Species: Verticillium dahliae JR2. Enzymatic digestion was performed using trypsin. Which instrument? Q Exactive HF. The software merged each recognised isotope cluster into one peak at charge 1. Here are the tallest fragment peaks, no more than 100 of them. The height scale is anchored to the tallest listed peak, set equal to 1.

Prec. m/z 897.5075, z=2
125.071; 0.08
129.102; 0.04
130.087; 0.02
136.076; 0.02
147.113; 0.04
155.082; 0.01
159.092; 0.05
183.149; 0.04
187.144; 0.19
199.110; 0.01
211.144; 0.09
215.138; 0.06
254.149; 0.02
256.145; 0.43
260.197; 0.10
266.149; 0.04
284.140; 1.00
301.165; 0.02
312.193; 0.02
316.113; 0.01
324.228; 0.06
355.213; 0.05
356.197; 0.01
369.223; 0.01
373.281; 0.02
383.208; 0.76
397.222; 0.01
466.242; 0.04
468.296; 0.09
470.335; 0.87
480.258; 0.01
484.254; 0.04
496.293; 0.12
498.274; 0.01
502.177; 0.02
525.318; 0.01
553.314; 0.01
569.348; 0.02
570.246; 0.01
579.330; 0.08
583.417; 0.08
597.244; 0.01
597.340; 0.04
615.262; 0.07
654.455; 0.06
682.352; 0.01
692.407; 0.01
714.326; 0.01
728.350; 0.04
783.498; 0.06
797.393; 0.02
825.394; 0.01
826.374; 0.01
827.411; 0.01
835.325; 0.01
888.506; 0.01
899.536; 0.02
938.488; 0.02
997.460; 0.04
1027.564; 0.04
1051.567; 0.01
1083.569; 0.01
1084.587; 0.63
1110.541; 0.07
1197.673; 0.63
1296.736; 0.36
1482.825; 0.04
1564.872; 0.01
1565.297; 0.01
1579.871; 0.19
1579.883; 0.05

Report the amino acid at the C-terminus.
K, that is, lysine.

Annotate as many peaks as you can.
147.113 y1 +K | 260.197 y2 +L | 373.281 y3 +L | 470.335 y4 +P | 583.417 y5 +L | 654.455 y6 +A | 783.498 y7 +E | 1027.564 y9 +ED | 1084.587 y10 +G | 1197.673 y11 +I | 1296.736 y12 +V | 1482.825 y13 +W | 1579.871 y14 +P | 215.138 b2 +TL | 312.193 b3 +P | 498.274 b4 +W | 597.340 b5 +V | 129.102 y1-H2O | 130.087 y1-NH3 | 480.258 b4-H2O | 579.330 b5-H2O | 692.407 b6-H2O | 187.144 a2 | 569.348 a5 | 888.506 precursor-H2O^2 | 183.149 LP-CO internal | 211.144 LP internal | 256.145 PW-CO internal | 284.140 PW internal | 316.113 DEA internal | 324.228 LPL internal | 383.208 PWV internal | 397.222 LPW internal | 496.293 LPWV internal | 553.314 PWVIG internal | 682.352 PWVIGE internal | 159.092 imm W

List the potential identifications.
1. TLPWVIGEDEALPLLK - confident

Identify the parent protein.
NADP-dependent oxidoreductase domain-containing protein (BJF96_g6342, A0AA44WGH3), residues 45 to 60 (shared; other genes: 1).

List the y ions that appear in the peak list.
y1, y2, y3, y4, y5, y6, y7, y9, y10, y11, y12, y13 and y14.